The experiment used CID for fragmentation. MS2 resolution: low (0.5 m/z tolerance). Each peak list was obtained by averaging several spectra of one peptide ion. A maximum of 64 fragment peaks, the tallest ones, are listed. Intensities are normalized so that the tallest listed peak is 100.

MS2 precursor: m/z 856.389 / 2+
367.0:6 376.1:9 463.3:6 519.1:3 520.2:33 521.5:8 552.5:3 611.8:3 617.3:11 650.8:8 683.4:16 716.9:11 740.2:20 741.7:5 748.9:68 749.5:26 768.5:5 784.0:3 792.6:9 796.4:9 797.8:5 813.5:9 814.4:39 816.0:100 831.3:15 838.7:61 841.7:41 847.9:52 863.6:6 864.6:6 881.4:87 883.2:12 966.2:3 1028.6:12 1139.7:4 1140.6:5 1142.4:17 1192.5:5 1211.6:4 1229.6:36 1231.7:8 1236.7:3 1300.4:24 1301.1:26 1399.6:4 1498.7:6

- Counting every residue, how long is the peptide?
  16 residues in total.

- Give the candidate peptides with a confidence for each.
  QSPVASNM(ox)PTYGSSNR (confident, 99%)

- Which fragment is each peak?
  376.1,y3
463.3,y4
520.2,y5
650.8,y12++
683.4,y6
748.9,y14++
792.6,y15++
813.5,b8-H2O
831.3,b8
881.4,y8
1028.6,y9
1142.4,y10
1192.5,b11
1211.6,y11-H2O
1229.6,y11
1300.4,y12
1399.6,y13

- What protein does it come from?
  ATP-dependent helicase fft2 (fft2, O74842), residues 318 to 333.

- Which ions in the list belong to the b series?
  b8 and b11.

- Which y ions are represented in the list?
  y3, y4, y5, y6, y8, y9, y10, y11, y12, y13, y14 and y15.

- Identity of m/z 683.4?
  The peak at m/z 683.4 is y6: the last 6 residues (YGSSNR), charge 1+.